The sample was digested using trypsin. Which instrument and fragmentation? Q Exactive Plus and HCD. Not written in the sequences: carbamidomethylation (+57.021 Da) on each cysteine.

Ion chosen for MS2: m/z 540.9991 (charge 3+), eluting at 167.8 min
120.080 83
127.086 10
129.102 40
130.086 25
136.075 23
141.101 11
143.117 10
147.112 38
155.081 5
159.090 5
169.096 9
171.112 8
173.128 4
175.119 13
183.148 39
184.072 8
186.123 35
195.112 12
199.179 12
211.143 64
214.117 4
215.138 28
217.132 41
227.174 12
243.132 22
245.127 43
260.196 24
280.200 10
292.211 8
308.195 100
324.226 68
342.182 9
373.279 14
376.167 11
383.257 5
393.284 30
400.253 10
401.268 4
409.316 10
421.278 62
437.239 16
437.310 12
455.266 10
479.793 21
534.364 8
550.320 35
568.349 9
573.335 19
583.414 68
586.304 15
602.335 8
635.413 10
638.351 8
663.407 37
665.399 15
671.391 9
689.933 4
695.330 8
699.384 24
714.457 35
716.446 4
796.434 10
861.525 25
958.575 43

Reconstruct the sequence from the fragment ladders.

The neutral mass is 1619.975 Da for the 3+ precursor at m/z 540.9991.

Starting from water plus a proton (19.018), the y series reads from the C-terminus:
y1 147.112: +128.094 = K
y2 260.196: +113.084 = L/I
y3 373.279: +113.083 = L/I
y5 583.414: +210.135 = possibly L/I + P (order not shown)
y6 714.457: +131.043 = M
y7 861.525: +147.068 = F
y8 958.575: +97.050 = P
Delta mass, final y ion to intact peptide (MH+): 662.41 = an unread stretch

b ladder from the N-terminus, baseline proton = 1.007:
b2 243.132: +242.125 = possibly E + L/I, or K + N (order not shown)
b4 437.239: +194.107 = maybe P + P
b5 550.320: +113.081 = L/I
b6 663.407: +113.087 = L/I

These singly charged ions give only part of the sequence: {242.125}{194.107}LLPFM{210.135}LLK. Leu and Ile weigh the same, so both are written L.

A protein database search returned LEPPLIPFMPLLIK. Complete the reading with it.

242.125: LE, 242.127 by calculation
194.107: PP, 194.106 by calculation
210.135: PL, 210.137 by calculation
Its calculated mass is 1619.972 Da, and the precursor gives 1619.975.

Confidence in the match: 99%
Interpreted peaks: 120.080 imm(F) | 129.102 y1-H2O | 130.086 y1-NH3 | 147.112 y1 | 215.138 a2 | 243.132 b2 | 260.196 y2 | 292.211 y5++ | 308.195 int(PPL) | 324.226 int(PLI) | 342.182 int(MPL) | 373.279 y3 | 376.167 int(PFM) | 421.278 int(PPLI) | 437.239 b4 | 437.310 int(PLLI) | 455.266 int(MPLL) | 479.793 y8++ | 550.320 b5 | 568.349 int(PLIPF) | 583.414 y5 | 586.304 int(PFMPL) | 635.413 a6 | 663.407 b6 | 665.399 int(PPLIPF) | 689.933 y12++ | 699.384 int(PLIPFM) | 714.457 y6 | 861.525 y7 | 958.575 y8